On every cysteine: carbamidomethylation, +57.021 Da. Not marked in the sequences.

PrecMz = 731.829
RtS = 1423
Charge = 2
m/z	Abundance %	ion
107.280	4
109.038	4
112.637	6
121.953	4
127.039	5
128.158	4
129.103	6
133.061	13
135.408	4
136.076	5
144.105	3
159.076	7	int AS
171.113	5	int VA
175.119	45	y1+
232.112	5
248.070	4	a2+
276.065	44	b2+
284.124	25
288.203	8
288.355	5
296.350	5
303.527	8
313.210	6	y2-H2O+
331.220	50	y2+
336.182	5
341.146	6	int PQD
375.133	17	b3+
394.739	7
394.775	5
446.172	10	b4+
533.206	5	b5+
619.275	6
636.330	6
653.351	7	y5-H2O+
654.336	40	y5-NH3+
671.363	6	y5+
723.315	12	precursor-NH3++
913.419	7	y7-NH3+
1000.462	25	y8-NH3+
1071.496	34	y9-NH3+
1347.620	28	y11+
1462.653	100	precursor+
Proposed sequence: DCVASCVPQDRR
How sure: 0.99
Other contenders: none
Modified residues: only the fixed ones
Chemical formula: C56H95N21O21S2
Monoisotopic mass: 1461.6453 Da
Intensity explained: 76%
Cleavages seen: 8 of 11
Taxon: Schistosoma mansoni
Precursor neutral mass: 1461.643 Da
Order taken from the database: C6-V7, P8-D10

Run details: The sample comes from Schistosoma mansoni. Sample conditions: material: esophageal fragment; time: adult, 45 days after mouse infection. The protease used was trypsin.